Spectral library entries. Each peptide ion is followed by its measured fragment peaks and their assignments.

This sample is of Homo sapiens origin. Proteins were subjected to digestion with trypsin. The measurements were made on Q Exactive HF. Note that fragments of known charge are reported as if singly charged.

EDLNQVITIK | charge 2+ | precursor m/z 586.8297
145.097 | 37
147.113 | 60 "y1"
159.091 | 10
169.133 | 16
172.071 | 10
173.092 | 20
173.129 | 10
175.119 | 26
177.266 | 9
187.108 | 18
187.144 | 15
187.876 | 8
199.071 | 16
199.179 | 17
201.123 | 14
211.977 | 10
215.105 | 11
215.137 | 16
217.081 | 17 "a2"
227.066 | 21 "b2-H2O"
228.134 | 27
243.109 | 16
245.076 | 34 "b2"
251.151 | 11
260.197 | 25 "y2"
296.150 | 87
324.146 | 100
352.078 | 9
361.243 | 41 "y3"
384.188 | 14
391.156 | 10
409.168 | 11
474.327 | 26 "y4"
569.299 | 21
573.395 | 17 "y5"
582.250 | 10 "b5-H2O"
688.172 | 10
815.500 | 16 "y7"
858.469 | 13
928.581 | 10 "y8"
Conf.: very high, 99%

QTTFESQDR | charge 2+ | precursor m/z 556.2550
147.113 | 14
155.082 | 7
158.092 | 7 "y1-NH3"
160.072 | 6
175.119 | 33 "y1"
183.076 | 7
184.108 | 11
185.092 | 11
200.103 | 12
212.102 | 8 "b2-H2O"
214.118 | 47
217.098 | 8
217.971 | 7
218.007 | 24
218.030 | 15
226.154 | 10
230.114 | 8 "b2"
244.139 | 9
244.165 | 100
246.156 | 13
247.106 | 7
249.121 | 8
265.118 | 10
271.103 | 23
313.186 | 7
343.234 | 11
486.238 | 6
505.234 | 39 "y4"
538.242 | 11
547.248 | 8 "prec-H2O 2+"
560.277 | 58
616.271 | 6 "y5-H2O"
634.281 | 33 "y5"
659.346 | 29
719.266 | 7
781.341 | 18 "y6"
822.402 | 10
849.346 | 10
882.393 | 31 "y7"
964.383 | 8
Conf.: very high, 99%